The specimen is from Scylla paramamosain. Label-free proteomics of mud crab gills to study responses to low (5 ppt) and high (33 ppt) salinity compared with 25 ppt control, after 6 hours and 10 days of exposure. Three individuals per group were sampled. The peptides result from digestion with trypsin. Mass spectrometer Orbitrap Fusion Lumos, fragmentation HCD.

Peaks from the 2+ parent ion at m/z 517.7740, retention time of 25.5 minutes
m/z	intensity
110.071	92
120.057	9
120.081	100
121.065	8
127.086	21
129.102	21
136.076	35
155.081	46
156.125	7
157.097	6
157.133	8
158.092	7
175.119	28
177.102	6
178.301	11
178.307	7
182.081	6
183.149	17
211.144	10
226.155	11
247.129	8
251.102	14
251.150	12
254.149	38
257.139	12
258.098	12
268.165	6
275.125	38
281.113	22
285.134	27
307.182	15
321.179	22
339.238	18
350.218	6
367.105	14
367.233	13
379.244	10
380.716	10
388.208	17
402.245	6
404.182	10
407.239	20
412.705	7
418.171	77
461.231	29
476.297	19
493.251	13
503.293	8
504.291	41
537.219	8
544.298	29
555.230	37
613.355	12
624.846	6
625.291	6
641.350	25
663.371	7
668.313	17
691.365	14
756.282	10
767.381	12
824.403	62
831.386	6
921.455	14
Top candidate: LPGVIHHFD - high, 99%
Mods: none
Chemical formula: C49H71N13O12
Precursor error: -1.0 ppm
Bond coverage: 7 of 8
Observed mass: 1033.533 Da
Annotated peaks:
m/z 281.113: y2
m/z 418.171: y3
m/z 555.230: y4
m/z 668.313: y5
m/z 767.381: y6
m/z 824.403: y7
m/z 412.705: y7(2+)
m/z 921.455: y8
m/z 461.231: y8(2+)
m/z 211.144: b2
m/z 268.165: b3
m/z 367.233: b4
m/z 537.219: y4-H2O
m/z 183.149: a2
m/z 339.238: a4
m/z 127.086: int(PG-CO)
m/z 129.102: int(GV-CO)
m/z 155.081: int(PG)
m/z 157.097: int(GV)
m/z 247.129: int(HH-CO)
m/z 251.150: int(IH)
m/z 254.149: int(PGV)
m/z 257.139: int(HF-CO)
m/z 275.125: int(HH)
m/z 285.134: int(HF)
m/z 350.218: int(VIH)
m/z 388.208: int(IHH)
m/z 407.239: int(GVIH)
m/z 504.291: int(PGVIH)
m/z 641.350: int(PGVIHH)
m/z 110.071: immonium H
m/z 120.081: immonium F